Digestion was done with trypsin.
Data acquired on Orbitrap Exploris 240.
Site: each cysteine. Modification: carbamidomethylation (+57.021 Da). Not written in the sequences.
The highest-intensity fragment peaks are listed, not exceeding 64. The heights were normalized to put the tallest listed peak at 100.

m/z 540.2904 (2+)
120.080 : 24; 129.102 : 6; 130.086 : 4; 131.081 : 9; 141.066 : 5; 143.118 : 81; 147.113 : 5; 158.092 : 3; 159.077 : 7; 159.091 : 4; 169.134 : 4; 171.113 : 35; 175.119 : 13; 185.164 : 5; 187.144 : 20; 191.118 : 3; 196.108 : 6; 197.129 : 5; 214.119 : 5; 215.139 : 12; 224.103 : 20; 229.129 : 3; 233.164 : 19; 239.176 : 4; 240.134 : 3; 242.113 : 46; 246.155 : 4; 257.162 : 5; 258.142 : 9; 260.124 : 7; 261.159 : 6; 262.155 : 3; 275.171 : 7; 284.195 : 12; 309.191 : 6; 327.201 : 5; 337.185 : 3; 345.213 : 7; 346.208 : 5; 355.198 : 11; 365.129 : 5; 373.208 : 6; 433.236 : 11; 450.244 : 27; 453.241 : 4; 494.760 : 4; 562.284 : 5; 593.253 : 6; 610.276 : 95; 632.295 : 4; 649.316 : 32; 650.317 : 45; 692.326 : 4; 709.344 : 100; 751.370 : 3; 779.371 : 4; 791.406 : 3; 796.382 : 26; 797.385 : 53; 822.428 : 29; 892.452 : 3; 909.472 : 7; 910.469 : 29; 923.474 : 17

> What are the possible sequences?
GILFSESAQK (0.99)

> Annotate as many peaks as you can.
147.113 y(1)+; 275.171 y(2)+; 346.208 y(3)+; 433.236 y(4)+; 562.284 y(5)+; 649.316 y(6)+; 796.382 y(7)+; 909.472 y(8)+; 171.113 b(2)+; 284.195 b(3)+; 129.102 y(1)-H2O+; 130.086 y(1)-NH3+; 257.162 y(2)-H2O+; 258.142 y(2)-NH3+; 632.295 y(6)-NH3+; 143.118 a(2)+; 120.080 imm. F